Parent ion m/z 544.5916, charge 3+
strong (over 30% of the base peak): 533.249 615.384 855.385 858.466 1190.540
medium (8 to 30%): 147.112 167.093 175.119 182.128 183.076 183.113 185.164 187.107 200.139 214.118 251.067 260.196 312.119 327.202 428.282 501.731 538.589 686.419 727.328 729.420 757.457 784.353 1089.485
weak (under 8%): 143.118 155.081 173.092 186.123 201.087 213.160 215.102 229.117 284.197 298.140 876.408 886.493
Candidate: QVDVTSFAGH(+57.02)PC(+57.02)TR
Certainty: high
Formula: C68H106N22O23S | Precursor error: +0.5 ppm | Bonds covered: 8 of 13 | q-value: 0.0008 | Source protein: Agrin (AGRN, O00468) | Protein positions: 1811-1824 | Observed mass: 1630.753 Da | Stretches of unproven order: Q1-V4, P11-T13
Assigned peaks: 175.119 y1; 187.107 internal VD-CO; 200.139 a2; 215.102 internal VD; 501.731 y8++; 533.249 y4; 538.589 prec-H2O+++; 727.328 y5; 784.353 y6; 855.385 y7; 1089.485 y9; 1190.540 y10

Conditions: Sample species: Homo sapiens. Conditions of this sample: material: kidney glomeruli (laser-microdissected, FFPE biopsy); clinical group: control (time zero kidney transplant). Proteins were proteolysed with trypsin. What were the spectra measured on? Q Exactive.